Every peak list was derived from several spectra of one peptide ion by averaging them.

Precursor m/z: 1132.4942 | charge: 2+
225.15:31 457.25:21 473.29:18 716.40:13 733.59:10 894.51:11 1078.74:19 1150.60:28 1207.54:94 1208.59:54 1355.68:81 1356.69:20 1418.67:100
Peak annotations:
mz,ion
1418.67,y12
225.15,b2-NH3
457.25,a4
Top candidate: LQENFDVFGFDISGEDM[Oxidation]ER
Confidence: tentative
Lower-ranked matches: none

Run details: Species of origin: Zea mays. Fragment ions were generated by HCD. MS2 resolution: low (0.5 m/z tolerance).